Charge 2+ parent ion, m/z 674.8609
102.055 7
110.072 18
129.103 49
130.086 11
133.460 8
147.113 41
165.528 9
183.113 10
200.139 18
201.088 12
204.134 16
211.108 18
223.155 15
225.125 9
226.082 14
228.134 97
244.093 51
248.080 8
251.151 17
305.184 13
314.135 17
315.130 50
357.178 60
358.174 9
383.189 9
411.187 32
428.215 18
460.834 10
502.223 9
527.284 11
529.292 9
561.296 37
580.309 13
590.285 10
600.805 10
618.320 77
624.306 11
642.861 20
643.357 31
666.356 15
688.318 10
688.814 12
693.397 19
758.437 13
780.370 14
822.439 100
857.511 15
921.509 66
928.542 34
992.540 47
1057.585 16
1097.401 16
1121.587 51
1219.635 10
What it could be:
1. INEAVELM(ox)KTGK (0.99)
Mods: oxidation on M8
Bond coverage: 10 of 11
Neutral mass: 1347.707 Da
Interpreted peaks: 822.44: y7+ | 228.13: b2+ | 618.32: y11++ | 921.51: y8+ | 357.18: b3+ | 244.09: int NE | 1121.59: y10+ | 315.13: int NEA | 129.10: y1-H2O+ | 992.54: y9+ | 147.11: y1+ | 561.30: y10++ | 928.54: y9-CH4SO+ | 411.19: b4-NH3+ | 642.86: precursor-CH4SO++ | 693.40: y6+ | 211.11: b2-NH3+ | 428.22: b4+ | 200.14: a2+ | 204.13: y2+ | 1057.59: y10-CH4SO+ | 857.51: y8-CH4SO+ | 666.36: precursor-NH3++ | 226.08: int NE-H2O | 305.18: y3+ | 758.44: y7-CH4SO+ | 580.31: y5+ | 201.09: int EA | 130.09: y1-NH3+ | 527.28: b5+ | 102.06: imm. E

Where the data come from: The analysed material came from Homo sapiens. Recorded for this sample: method: Q Exactive, LC-MS/MS. Digested with trypsin. The technique used to fragment the peptides was HCD.